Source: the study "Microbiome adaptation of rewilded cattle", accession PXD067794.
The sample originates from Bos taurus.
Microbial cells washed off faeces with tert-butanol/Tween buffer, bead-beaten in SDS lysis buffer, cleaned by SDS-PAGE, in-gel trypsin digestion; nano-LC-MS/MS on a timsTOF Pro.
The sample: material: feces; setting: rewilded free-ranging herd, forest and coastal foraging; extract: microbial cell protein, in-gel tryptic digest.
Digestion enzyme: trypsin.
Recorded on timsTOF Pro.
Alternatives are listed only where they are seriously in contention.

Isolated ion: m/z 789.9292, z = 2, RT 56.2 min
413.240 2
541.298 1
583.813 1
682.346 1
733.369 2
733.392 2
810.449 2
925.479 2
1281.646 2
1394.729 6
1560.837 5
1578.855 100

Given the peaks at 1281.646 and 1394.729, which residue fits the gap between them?
Gap: 113.083 | Match: leucine or isoleucine (L/I) | Residue mass: 113.084

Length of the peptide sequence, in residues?
Its length is 14 residues.

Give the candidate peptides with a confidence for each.
LAIDQIDKGFFSPK
ID confidence: 99%
Other candidates: none found

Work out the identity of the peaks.
1578.86 is p, 1394.73 is y12, 1281.65 is y11, 733.39 is y13++, 925.48 is y8, 413.24 is b4, 810.45 is y7, 583.81 is y10++, 541.30 is b5